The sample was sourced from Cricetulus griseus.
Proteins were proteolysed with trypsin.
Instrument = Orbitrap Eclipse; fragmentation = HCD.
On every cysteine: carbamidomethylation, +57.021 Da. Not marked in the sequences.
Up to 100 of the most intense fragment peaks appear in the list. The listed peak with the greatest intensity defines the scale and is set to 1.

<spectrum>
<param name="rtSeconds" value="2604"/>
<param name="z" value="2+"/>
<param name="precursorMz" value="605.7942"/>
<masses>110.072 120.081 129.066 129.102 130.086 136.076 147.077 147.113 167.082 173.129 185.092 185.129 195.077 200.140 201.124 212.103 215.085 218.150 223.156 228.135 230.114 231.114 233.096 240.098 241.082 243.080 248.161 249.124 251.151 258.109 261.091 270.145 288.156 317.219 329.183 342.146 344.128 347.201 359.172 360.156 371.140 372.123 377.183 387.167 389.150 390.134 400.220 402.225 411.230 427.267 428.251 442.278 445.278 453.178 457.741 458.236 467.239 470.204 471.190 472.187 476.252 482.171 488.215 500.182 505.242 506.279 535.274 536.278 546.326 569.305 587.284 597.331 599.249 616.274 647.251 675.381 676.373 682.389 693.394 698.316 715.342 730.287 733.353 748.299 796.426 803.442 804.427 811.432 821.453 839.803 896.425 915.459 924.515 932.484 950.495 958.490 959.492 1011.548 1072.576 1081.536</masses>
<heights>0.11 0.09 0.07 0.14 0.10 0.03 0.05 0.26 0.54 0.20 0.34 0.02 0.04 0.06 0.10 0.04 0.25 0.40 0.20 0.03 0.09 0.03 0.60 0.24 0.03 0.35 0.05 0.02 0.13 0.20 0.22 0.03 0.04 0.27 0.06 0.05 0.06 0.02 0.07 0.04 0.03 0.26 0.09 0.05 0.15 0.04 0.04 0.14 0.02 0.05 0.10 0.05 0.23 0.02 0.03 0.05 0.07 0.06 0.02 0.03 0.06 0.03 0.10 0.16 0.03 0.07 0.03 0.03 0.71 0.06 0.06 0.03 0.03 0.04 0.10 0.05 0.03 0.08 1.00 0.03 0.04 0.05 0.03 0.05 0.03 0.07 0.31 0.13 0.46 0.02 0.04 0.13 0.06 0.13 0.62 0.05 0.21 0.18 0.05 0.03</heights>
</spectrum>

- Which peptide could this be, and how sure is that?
  EMEQFTQVAK
Assignment confidence: very strong, 99%

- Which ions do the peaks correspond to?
  120.081 -> immonium F, 129.102 -> y1-H2O, 130.086 -> y1-NH3, 147.113 -> y1, 200.140 -> y2-H2O, 201.124 -> y2-NH3, 212.103 -> internal TQ-H2O, 218.150 -> y2, 228.135 -> internal QV, 230.114 -> internal TQ, 231.114 -> internal FT-H2O, 233.096 -> a2, 240.098 -> internal EQ-H2O, 243.080 -> b2-H2O, 249.124 -> internal FT, 258.109 -> internal EQ, 261.091 -> b2, 317.219 -> y3, 329.183 -> internal TQV, 347.201 -> y6++, 359.172 -> internal QFT-H2O, 371.140 -> internal MEQ-H2O, 372.123 -> b3-H2O, 377.183 -> internal QFT, 389.150 -> internal MEQ, 390.134 -> b3, 400.220 -> internal TQVA, 402.225 -> y7-H2O++, 411.230 -> y7++, 427.267 -> y4-H2O, 428.251 -> y4-NH3, 445.278 -> y4, 467.239 -> y8-NH3++, 476.252 -> internal FTQV, 500.182 -> b4-H2O, 505.242 -> internal QFTQ, 546.326 -> y5, 647.251 -> b5-H2O, 675.381 -> y6-H2O, 676.373 -> y6-NH3, 693.394 -> y6, 748.299 -> b6-H2O, 803.442 -> y7-H2O, 804.427 -> y7-NH3, 821.453 -> y7, 932.484 -> y8-H2O, 950.495 -> y8, 1081.536 -> y9

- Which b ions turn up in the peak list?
  b2 and b3.